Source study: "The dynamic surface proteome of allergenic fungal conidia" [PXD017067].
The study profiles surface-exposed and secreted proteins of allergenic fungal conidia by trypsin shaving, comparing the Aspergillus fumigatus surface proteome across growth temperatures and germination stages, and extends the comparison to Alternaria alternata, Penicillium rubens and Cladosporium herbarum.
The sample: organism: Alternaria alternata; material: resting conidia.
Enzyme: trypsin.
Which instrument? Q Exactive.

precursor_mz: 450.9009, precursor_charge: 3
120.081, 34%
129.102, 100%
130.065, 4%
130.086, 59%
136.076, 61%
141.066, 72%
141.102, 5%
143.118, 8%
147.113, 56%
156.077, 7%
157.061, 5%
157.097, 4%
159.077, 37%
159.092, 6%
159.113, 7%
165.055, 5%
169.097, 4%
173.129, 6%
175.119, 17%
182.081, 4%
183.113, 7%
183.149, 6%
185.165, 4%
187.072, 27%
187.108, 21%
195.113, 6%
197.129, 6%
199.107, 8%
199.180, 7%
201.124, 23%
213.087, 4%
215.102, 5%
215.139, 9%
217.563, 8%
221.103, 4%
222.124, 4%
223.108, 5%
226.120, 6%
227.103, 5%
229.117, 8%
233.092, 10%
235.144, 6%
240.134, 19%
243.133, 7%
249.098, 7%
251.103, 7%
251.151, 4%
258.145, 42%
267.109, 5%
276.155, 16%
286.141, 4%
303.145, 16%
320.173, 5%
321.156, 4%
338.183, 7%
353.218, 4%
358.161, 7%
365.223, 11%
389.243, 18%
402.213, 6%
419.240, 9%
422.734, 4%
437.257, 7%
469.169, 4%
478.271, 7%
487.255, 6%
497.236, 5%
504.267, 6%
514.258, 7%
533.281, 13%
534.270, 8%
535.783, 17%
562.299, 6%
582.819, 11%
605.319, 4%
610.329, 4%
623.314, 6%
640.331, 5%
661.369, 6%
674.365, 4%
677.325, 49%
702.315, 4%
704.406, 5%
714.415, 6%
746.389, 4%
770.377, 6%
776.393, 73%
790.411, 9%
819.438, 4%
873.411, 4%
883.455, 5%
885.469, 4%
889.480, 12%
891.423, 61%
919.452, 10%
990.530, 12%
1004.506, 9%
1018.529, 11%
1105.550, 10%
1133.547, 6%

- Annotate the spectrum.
  129.102: y1-H2O, 130.086: y1-NH3, 136.076: imm Y, 147.113: y1, 159.077: a2, 187.072: b2, 258.145: a3, 276.155: y2, 286.141: b3, 358.161: internal-IED, 389.243: y3, 419.240: internal-VYR, 504.267: y4, 533.281: y8^2, 534.270: internal-DVYR, 562.299: internal-YRIE, 582.819: y9^2, 640.331: y10^2, 746.389: y6, 885.469: y7-NH3

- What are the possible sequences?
  ADVYRIEDLEK
Assignment confidence: very high

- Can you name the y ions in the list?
  y1, y2, y3, y4, y6, y8, y9 and y10.

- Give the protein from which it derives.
  DUF6699 domain-containing protein (AA0117_g6420, A0A4Q4NFR3, Alternaria alternata), residues 35 to 45; number of other genes with the same peptide: 1.

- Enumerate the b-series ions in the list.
  b2 and b3.

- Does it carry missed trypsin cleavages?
  1, located after R5.